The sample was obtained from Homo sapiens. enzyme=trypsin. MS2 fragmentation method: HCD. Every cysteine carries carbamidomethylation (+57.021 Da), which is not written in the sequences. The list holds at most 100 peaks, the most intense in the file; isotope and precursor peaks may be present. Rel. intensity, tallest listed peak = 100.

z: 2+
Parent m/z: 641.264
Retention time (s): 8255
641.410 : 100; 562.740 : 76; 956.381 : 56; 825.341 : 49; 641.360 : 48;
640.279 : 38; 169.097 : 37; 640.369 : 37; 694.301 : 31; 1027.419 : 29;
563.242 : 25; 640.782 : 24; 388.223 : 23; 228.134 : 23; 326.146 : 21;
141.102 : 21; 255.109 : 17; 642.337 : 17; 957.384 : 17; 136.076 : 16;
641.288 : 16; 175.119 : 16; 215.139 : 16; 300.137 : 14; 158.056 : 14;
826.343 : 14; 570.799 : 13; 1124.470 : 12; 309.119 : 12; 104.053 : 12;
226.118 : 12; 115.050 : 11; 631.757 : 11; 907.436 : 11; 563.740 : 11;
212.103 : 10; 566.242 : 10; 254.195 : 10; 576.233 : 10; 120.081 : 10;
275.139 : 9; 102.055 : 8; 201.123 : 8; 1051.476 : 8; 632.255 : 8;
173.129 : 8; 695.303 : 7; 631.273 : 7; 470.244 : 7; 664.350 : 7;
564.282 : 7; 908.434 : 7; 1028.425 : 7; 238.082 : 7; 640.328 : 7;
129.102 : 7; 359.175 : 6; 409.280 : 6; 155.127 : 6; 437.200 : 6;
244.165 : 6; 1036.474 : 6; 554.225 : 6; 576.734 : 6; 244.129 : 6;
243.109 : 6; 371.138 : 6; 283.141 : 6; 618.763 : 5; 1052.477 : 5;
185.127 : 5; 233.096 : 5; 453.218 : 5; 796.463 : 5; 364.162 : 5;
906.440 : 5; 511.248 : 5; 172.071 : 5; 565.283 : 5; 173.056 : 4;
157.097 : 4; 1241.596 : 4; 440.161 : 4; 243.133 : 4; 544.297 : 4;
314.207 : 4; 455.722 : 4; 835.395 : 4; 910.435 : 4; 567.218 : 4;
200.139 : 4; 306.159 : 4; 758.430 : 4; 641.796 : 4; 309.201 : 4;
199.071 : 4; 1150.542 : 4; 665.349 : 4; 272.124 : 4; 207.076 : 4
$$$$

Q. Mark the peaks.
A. 175.119 is y1 +R, 306.159 is y2 +M, 437.200 is y3 +M, 566.242 is y4 +E, 694.301 is y5 +Q, 825.341 is y6 +M, 956.381 is y7 +M, 1027.419 is y8 +A, 1124.470 is y9 +P, 562.740 is y9++, 158.056 is b1 +(carb)-N, 255.109 is b2 +P, 326.146 is b3 +A, 554.225 is y9-NH3++, 238.082 is b2-NH3, 309.119 is b3-NH3, 440.161 is b4-NH3, 141.102 is internal-PA-CO, 169.097 is internal-PA, 300.137 is internal-PAM, 102.055 is imm(E), 104.053 is imm(M), 563.242 is y9++ iso1, 563.740 is y9++ iso2, 695.303 is y5 iso1, 826.343 is y6 iso1, 957.384 is y7 iso1, 1028.425 is y8 iso1

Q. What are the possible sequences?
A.
1. (carb)-NPAMMQEMMR	99%

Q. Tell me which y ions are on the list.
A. y1, y2, y3, y4, y5, y6, y7, y8 and y9.

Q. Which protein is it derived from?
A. Ubiquilin-4 (UBQLN4, Q9NRR5), residues 254 to 263 (other genes whose proteins hold it: 2).

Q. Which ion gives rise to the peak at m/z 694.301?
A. The ion at m/z 694.301 is y5, corresponding to the last 5 residues (QEMMR), charge 1+.